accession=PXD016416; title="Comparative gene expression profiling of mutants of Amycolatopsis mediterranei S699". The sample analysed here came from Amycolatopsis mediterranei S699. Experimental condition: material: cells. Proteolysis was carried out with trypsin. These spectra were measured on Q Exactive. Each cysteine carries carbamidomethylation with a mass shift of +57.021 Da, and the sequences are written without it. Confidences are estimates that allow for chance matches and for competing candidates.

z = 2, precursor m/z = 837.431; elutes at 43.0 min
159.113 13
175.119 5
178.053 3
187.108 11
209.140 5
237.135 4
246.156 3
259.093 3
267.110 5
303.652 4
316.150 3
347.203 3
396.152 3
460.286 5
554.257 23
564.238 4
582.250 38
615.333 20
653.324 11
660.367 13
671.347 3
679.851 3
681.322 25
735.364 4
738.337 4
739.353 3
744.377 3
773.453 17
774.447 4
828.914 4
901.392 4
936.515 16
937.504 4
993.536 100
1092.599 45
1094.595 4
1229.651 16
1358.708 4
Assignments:
* 175.119 = y1 +R
* 246.156 = y2 +A
* 347.203 = y3 +T
* 460.286 = y4 +L
* 660.367 = y6 +AE
* 773.453 = y7 +L
* 936.515 = y8 +Y
* 993.536 = y9 +G
* 1092.599 = y10 +V
* 1229.651 = y11 +H
* 615.333 = y11^2
* 1358.708 = y12 +E
* 679.851 = y12^2
* 744.377 = y13^2 +E
* 187.108 = b2 +SV
* 316.150 = b3 +E
* 582.250 = b5 +EH
* 681.322 = b6 +V
* 738.337 = b7 +G
* 901.392 = b8 +Y
* 671.347 = y12-17^2
* 735.364 = y13-18^2
* 564.238 = b5-18
* 159.113 = a2
* 554.257 = a5
* 653.324 = a6
* 828.914 = parent-17^2
* 209.140 = internal HV-28
* 237.135 = internal HV
* 259.093 = internal EE
* 267.110 = internal EH
* 396.152 = internal EEH
Possible peptides:
#1 SVEEHVGYLAELTAR [0.99]
PTMs: none; Chemical formula: C73H116N20O25; Theoretical neutral mass: 1672.8420 Da; Share of listed intensity explained: 95%; Species: Amycolatopsis mediterranei; Residues the ladder does not order: S1-V2, A10-E11